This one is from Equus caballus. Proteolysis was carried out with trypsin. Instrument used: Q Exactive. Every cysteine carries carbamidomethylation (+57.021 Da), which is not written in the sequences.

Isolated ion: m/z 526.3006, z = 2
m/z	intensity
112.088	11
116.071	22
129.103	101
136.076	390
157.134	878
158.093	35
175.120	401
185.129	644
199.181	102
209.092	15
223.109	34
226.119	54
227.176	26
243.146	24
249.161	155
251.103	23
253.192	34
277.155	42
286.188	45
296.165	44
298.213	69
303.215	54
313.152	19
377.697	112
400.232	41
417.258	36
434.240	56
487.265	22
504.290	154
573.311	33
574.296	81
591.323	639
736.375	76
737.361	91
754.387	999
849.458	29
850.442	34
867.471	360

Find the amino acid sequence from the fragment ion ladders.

The 2+ precursor at m/z 526.3006 corresponds to a neutral mass of 1050.587 Da.

y series, C-terminal end first, starting from the mass of water plus a proton (19.018):
y1 175.120: +156.102 = R
y2 303.215: +128.095 = K
y3 417.258: +114.043 = N
y4 504.290: +87.032 = S
y5 591.323: +87.033 = S
y6 754.387: +163.064 = Y
y7 867.471: +113.084 = L/I
End of the y ladder to MH+: 184.12 = maybe A + L/I; order not shown

b series, N-terminal end first, starting from the mass of a proton (1.007):
b2 185.129: +184.122 = maybe A + L/I; order not shown
b3 298.213: +113.084 = L/I

From these steps alone: <184.122>LYSSNKR. Leu and Ile weigh the same, so both are written L.

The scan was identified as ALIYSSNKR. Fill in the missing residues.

184.122: AL, 184.121 by calculation
Whole peptide: calculated 1050.582 Da, measured 1050.587.

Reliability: confident, 99%
Ion assignments:
m/z 175.120: y1
m/z 303.215: y2
m/z 417.258: y3
m/z 504.290: y4
m/z 591.323: y5
m/z 296.165: y5++
m/z 754.387: y6
m/z 377.697: y6++
m/z 867.471: y7
m/z 434.240: y7++
m/z 185.129: b2
m/z 298.213: b3
m/z 158.093: y1-NH3
m/z 286.188: y2-NH3
m/z 400.232: y3-NH3
m/z 487.265: y4-NH3
m/z 573.311: y5-H2O
m/z 574.296: y5-NH3
m/z 736.375: y6-H2O
m/z 737.361: y6-NH3
m/z 849.458: y7-H2O
m/z 850.442: y7-NH3
m/z 157.134: a2
m/z 199.181: internal-LI-CO
m/z 223.109: internal-YS-CO
m/z 227.176: internal-LI
m/z 243.146: internal-NK
m/z 249.161: internal-IY-CO
m/z 251.103: internal-YS
m/z 277.155: internal-IY
m/z 112.088: immonium R-NH3
m/z 136.076: immonium Y